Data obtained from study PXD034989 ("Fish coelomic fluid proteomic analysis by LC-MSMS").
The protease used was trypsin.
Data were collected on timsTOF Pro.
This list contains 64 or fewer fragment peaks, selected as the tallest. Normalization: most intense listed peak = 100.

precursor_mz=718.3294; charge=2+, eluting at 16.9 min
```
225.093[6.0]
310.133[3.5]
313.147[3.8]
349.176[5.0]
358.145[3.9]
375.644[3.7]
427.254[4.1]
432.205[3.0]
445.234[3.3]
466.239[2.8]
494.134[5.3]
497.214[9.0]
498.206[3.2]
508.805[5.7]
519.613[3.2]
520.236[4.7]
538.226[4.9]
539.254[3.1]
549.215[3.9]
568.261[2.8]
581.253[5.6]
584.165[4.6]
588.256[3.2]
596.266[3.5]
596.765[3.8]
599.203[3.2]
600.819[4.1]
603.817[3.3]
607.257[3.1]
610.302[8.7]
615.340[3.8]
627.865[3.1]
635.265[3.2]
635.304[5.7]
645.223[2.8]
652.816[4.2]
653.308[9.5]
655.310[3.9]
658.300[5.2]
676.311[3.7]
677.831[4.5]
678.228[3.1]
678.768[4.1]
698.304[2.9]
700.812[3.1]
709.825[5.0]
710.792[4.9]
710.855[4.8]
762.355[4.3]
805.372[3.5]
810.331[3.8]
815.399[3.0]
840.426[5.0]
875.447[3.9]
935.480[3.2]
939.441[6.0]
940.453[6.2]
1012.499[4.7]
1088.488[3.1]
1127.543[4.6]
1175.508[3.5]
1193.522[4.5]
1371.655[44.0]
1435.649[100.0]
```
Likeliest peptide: MIDHLQTTM(ox)SDK
Certainty: fairly high, 90%
Formula: C58H98N16O22S2
Intensity explained: 41%
Backbone bonds with an ion: 7 of 11
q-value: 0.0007
Neutral mass: 1434.644 Da
Order not fixed by the main ion series: D3-H4, S10-K12
What each peak is:
349.18	y3
698.30	y6
939.44	y8
596.27	y10²⁺
652.82	y11²⁺
497.21	b4
610.30	b5
940.45	b8
432.21	y4-CH4SO
875.45	y8-CH4SO
1012.50	y9-CH4SO
709.83	prec-NH3²⁺
1435.65	prec
596.77	y10²⁺ isotope